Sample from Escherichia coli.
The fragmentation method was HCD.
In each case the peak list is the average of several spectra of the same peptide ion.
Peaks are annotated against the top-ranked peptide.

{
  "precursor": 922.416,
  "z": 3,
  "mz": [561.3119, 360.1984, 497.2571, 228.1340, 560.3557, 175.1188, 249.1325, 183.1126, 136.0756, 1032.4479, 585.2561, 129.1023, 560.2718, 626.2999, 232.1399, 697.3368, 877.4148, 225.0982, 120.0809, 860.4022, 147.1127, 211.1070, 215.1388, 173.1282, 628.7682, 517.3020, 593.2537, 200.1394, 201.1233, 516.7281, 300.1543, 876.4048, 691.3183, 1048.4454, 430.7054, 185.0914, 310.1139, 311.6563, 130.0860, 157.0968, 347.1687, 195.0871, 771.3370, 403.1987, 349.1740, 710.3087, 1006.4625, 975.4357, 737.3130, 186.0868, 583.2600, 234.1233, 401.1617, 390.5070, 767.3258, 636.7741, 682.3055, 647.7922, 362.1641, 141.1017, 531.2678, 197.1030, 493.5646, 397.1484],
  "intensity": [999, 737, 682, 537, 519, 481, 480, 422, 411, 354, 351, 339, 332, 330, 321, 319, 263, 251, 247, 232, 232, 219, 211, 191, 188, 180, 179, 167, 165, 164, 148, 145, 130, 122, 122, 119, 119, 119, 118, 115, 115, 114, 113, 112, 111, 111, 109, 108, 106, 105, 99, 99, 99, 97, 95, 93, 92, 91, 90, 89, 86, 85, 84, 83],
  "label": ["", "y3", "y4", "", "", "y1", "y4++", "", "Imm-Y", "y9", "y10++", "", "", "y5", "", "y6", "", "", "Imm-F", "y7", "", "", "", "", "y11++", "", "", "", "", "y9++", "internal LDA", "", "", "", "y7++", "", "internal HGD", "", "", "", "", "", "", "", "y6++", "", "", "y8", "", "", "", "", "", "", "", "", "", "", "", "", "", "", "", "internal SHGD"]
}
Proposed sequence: M(ox)LDAGMNVMRLNFSHGDYAEHGQR
Assignment confidence: very weak
Runners-up: MLDAGMNVM(ox)RLNFSHGDYAEHGQR - very weak; MLDAGM(ox)NVMRLNFSHGDYAEHGQR - very weak; MLDAGMNVMRLNFSH(ox)GDYAEHGQR - very weak
The peaks do not settle the modification site.
Source protein: Pyruvate kinase I (pykF, P0AD61)